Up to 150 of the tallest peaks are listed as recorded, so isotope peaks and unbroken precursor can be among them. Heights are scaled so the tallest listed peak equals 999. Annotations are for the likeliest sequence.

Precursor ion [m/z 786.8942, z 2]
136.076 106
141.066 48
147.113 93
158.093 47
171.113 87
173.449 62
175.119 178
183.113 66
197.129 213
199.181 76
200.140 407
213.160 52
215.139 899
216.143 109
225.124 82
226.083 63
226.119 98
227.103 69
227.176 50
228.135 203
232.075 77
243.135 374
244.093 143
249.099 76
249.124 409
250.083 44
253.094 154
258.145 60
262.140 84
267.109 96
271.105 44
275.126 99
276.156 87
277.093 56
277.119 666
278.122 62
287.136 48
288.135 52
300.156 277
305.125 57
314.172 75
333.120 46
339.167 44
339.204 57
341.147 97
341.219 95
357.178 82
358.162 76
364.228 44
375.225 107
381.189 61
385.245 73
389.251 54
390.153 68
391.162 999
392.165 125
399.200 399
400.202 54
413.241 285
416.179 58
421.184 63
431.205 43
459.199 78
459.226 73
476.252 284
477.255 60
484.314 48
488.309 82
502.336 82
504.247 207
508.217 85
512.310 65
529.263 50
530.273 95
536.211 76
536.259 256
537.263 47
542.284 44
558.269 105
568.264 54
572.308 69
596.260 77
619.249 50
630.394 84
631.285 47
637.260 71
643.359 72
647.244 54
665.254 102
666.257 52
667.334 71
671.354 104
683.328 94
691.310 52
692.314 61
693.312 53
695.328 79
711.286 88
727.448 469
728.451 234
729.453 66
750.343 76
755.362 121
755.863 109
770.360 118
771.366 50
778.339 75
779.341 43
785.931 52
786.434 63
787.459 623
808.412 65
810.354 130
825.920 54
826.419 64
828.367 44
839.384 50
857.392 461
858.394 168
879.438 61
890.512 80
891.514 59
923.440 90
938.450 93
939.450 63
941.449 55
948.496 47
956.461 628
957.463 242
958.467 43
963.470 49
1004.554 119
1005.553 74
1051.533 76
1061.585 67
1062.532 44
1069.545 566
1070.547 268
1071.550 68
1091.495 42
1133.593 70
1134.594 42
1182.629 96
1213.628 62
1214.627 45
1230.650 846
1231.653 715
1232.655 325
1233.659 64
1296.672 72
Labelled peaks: y1 at 147.113 | y2 at 262.140 | y3 at 399.200 | y4 at 536.259 | y5 at 683.328 | y6 at 770.360 | y7 at 857.392 | y8 at 956.461 | y9 at 1069.545 | y10 at 1182.629 | y11 at 1296.672 | b2 at 277.119 | b3 at 391.162 | b4 at 504.247 | y3-H2O at 381.189 | y7-H2O at 839.384 | y8-H2O at 938.450 | y9-H2O at 1051.533 | a2 at 249.124 | a4 at 476.252 | internal-ENI-H2O at 339.167 | internal-NII at 341.219 | internal-ENI at 357.178 | internal-HHD at 390.153 | internal-SSFH at 459.199 | b2 M+1 at 278.122 | b3 M+1 at 392.165 | y3 M+1 at 400.202 | a4 M+1 at 477.255 | y4 M+1 at 537.263 | y6 M+1 at 771.366 | y7 M+1 at 858.394 | y8-H2O M+1 at 939.450 | y8 M+1 at 957.463 | y8 M+2 at 958.467 | y9 M+1 at 1070.547 | y9 M+2 at 1071.550
Top candidate: FENIIVSSFHHDK (confidence 99%)
Formula: C72H105N19O21 | Monoisotopic mass: 1571.7732 Da | Error: +0.4 ppm | Share of listed intensity explained: 36% | Backbone bonds with an ion: 11 of 12 | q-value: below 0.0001 | Protein: Glycerophosphodiester phosphodiesterase family protein (glpQ2, D5RDJ7) | Position in protein: 136-148 | Neutral mass: 1571.774 Da | Residues the ladder does not order: F1-E2

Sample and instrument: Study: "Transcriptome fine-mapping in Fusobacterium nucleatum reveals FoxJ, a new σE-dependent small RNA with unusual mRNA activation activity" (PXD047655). The biological material was derived from Fusobacterium nucleatum subsp. nucleatum ATCC 23726. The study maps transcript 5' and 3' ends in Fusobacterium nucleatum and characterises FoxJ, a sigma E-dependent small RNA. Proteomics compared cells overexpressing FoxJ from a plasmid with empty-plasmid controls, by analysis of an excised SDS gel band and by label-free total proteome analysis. Sample details: strain: ATCC 23726; material: cells; genome: NZ_CP028109.1. Digestion was done with trypsin. The spectra come from Orbitrap Fusion, and fragmentation was by HCD.